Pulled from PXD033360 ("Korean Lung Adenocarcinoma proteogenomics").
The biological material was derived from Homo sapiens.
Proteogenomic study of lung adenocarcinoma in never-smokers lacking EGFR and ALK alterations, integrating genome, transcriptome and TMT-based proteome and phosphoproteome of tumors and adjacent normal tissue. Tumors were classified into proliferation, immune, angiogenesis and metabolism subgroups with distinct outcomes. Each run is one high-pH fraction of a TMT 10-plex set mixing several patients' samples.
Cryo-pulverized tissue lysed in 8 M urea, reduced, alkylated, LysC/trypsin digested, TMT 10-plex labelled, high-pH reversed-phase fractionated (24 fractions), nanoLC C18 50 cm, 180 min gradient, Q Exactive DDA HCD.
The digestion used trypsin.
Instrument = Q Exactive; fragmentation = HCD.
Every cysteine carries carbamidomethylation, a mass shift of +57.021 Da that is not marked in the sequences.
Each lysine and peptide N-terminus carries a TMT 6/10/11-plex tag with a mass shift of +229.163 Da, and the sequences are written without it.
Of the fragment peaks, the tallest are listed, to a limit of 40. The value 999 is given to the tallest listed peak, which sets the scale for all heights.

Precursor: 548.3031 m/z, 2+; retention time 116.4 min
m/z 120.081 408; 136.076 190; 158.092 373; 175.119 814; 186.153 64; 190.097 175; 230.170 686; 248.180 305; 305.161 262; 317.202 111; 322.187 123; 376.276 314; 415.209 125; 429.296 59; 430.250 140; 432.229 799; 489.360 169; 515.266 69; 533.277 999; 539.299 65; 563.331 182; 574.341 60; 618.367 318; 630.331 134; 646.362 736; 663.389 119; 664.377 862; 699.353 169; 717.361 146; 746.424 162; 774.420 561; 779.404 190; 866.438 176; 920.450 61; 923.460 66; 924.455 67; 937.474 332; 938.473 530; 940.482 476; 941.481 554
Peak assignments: 533.277 = b3, 664.377 = y5, 175.119 = y1, 432.229 = b2, 646.362 = b4, 230.170 = tag ion, 774.420 = b5, 120.081 = imm F, 158.092 = y1-NH3, 618.367 = a4, 305.161 = y2-NH3, 779.404 = y6, 563.331 = y4, 746.424 = a5, 322.187 = y2, 317.202 = b1, 515.266 = b3-H2O, 539.299 = precursor-H2O^2+
Possible identities: {"SDTLQFR": "99%"}
Formula: C45[13C]4H79N12[15N]O15
Calculated monoisotopic mass: 1094.5923 Da
Error: -0.6 ppm
Bonds covered: 6 of 6
Protein match: Unconventional myosin-If (MYO1F, O00160)
Location: 872-878
Peptide ends: one end was not made by the enzyme
Residues whose order the peaks leave open: none